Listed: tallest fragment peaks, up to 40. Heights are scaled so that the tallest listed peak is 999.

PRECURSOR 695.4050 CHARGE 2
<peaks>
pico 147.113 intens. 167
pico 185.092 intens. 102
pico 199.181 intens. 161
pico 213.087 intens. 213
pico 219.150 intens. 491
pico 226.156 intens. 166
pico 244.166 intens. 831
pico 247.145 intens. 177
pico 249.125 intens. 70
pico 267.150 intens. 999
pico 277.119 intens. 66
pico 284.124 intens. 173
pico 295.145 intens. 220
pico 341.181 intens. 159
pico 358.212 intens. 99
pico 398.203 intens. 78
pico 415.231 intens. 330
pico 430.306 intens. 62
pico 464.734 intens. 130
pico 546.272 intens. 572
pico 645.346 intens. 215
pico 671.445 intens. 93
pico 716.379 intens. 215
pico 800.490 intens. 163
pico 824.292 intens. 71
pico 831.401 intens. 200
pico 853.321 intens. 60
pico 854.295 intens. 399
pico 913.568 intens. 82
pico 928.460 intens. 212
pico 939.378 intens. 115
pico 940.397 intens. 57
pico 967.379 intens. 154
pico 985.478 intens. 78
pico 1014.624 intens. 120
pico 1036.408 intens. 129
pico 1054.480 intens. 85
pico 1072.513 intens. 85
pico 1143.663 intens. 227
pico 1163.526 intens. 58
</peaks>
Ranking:
1. FVETIELQIGLK	near certain, 99%
Modified residues: none
Elemental formula: C65H108N14O19
Mass error: +2.8 ppm
Intensity explained: 20%
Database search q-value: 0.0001
Observed mass: 1388.795 Da
Annotated peaks: 147.11 (y1+), 430.31 (y4+), 671.45 (y6+), 800.49 (y7+), 913.57 (y8+), 1014.62 (y9+), 1143.66 (y10+), 247.15 (b2+), 219.15 (a2+)

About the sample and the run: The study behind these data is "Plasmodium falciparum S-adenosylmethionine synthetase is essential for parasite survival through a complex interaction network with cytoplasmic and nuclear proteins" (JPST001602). Sample conditions: organism: Plasmodium falciparum; strain: NF54; extract: streptavidin pull-down of biotinylated proteins; method: nanoLC-MS/MS Orbitrap Exploris 480 DDA positive mode. The protein sample was treated with trypsin for digestion. Fragmentation used: HCD.